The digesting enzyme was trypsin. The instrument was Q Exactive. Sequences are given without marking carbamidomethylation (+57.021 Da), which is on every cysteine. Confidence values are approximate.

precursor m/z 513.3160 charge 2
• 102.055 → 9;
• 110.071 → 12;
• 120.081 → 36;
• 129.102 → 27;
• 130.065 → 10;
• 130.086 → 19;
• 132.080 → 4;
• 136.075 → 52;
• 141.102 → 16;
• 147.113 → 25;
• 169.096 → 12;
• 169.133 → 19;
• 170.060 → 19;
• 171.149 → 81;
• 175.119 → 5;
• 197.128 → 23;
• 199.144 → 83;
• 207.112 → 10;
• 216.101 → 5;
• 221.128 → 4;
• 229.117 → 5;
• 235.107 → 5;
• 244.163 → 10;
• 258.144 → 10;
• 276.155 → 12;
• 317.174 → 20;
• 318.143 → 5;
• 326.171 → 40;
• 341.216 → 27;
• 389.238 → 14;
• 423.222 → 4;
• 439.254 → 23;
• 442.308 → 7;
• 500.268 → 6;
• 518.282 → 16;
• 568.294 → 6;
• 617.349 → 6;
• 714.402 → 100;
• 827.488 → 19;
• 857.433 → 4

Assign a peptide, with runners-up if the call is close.
VVIPVELEK
Reliability: near certain

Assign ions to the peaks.
y1	147.113
y2	276.155
y3	389.238
y4	518.282
y5	617.349
y6	714.402
y7	827.488
b2	199.144
y1-H2O	129.102
y1-NH3	130.086
y2-H2O	258.144
y4-H2O	500.268
a2	171.149
int(PV-CO)	169.133
int(PV)	197.128
int(VE)	229.117
int(PVE)	326.171
int(IPVE)	439.254
int(PVELE)	568.294
E immonium	102.055

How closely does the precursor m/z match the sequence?
The theoretical value, m/z 513.3157, yields a relative error of +0.6 ppm.